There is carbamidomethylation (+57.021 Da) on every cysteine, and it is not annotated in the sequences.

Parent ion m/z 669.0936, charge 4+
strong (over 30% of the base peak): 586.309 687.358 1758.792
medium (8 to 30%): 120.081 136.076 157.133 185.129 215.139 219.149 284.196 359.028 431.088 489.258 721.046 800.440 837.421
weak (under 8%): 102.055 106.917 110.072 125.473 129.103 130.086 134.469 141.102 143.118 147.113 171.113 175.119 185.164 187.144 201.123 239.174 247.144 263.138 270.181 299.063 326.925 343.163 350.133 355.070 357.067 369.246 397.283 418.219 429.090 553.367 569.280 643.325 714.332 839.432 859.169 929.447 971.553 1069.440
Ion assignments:
- 175.119: y1
- 418.219: y3
- 489.258: y4
- 586.309: y5
- 687.358: y6
- 800.440: y7
- 185.129: b2
- 284.196: b3
- 397.283: b4
- 553.367: b6
- 569.280: y5-NH3
- 157.133: a2
- 143.118: internal IG-CO
- 171.113: internal IG
- 187.144: internal LT-CO
- 215.139: internal LT
- 263.138: internal VY
- 270.181: internal VIG
- 350.133: internal YAD
- 102.055: E immonium
- 136.076: Y immonium
Potential peptides:
- ALVIGVYADEEDKNDAGILTPAGWR (confidence 90%)
Chemical formula: C119H185N31O39; Calculated monoisotopic mass: 2672.3446 Da; Error: +0.3 ppm; Matched intensity: 54%; Cleavages seen: 10 of 24; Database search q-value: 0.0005; From protein: Cytosol aminopeptidase (S-Lap1, Q9VSM6); Position in protein: 55-79; Protein's organism: Drosophila melanogaster; Residues the ladder does not order: A1-L2, G5-V6, Y7-I18, G23-W24

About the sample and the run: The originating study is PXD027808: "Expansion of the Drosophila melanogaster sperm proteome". Organism of origin: Drosophila melanogaster. Sample conditions: strain: w1118; material: sperm from seminal vesicles; time: 7 days old; medium: cornmeal medium. Protease used: trypsin. The mass spectrometer used for acquisition was Q Exactive.